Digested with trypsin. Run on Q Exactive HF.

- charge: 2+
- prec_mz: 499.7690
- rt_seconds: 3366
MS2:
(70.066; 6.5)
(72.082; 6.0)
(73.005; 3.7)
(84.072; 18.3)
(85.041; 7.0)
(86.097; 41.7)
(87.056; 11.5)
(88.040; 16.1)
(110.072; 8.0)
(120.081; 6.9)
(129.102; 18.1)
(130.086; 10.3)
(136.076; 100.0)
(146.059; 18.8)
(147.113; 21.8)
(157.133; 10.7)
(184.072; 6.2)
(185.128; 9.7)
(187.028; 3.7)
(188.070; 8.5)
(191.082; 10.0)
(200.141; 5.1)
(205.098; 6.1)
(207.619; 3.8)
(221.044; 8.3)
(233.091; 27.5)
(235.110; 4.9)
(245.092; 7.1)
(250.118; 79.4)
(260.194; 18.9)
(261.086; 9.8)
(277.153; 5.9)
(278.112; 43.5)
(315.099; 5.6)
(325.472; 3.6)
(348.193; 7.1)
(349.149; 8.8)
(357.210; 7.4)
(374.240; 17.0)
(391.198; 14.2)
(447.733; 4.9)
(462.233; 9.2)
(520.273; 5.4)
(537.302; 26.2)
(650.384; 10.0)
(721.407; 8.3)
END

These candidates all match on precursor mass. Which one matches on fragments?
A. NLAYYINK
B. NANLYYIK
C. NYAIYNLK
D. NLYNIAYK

C, namely NYAIYNLK. Number of matched b and y ions: 4 for A, 2 for B, 8 for C and 2 for D.

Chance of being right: 0.99
Peak annotations:
L/I immonium: 86.097
a1: 87.056
y1-H2O: 129.102
y1-NH3: 130.086
Y immonium: 136.076
y1: 147.113
int. AI-CO: 157.133
int. AI: 185.128
a2: 250.118
y2: 260.194
b2-NH3: 261.086
int. IY: 277.153
b2: 278.112
int. YAI: 348.193
b3: 349.149
y3-NH3: 357.210
y3: 374.240
int. IYN: 391.198
b4: 462.233
y4-NH3: 520.273
y4: 537.302
y5: 650.384